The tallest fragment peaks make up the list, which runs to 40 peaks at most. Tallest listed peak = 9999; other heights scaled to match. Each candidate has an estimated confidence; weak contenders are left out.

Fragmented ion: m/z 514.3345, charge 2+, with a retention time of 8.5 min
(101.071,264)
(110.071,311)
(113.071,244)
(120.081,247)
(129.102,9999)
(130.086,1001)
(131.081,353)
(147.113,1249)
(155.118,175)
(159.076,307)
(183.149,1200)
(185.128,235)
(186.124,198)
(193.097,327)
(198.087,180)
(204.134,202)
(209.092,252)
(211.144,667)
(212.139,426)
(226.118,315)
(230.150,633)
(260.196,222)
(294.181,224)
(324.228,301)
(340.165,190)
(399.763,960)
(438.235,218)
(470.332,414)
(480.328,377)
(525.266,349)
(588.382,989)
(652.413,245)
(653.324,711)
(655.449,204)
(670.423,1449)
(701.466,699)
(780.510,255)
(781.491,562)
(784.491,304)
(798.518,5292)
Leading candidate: TKPILRATK [99%]
Elemental formula: C46H86N14O12
Monoisotopic mass: 1026.6550 Da
Matched intensity: 70%
Bonds covered: 5 of 8
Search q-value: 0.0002
From protein: Triple QxxK/R motif-containing protein (Triqk, B2B9E1)
Precursor neutral mass: 1026.654 Da
Order taken from the database: T1-K2, L5-A7
Annotation: 147.113 = y1; 588.382 = y5; 701.466 = y6; 798.518 = y7; 399.763 = y7^2; 230.150 = b2; 780.510 = b7; 129.102 = y1-H2O; 130.086 = y1-NH3; 781.491 = y7-NH3; 212.139 = b2-H2O; 324.228 = int PIL; 480.328 = int PILR; 652.413 = int PILRAT

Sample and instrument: Sample origin: Mus musculus. Experimental condition: fraction: SAX fraction pH 11. The digesting enzyme was trypsin. Tandem mass spectra were obtained by HCD.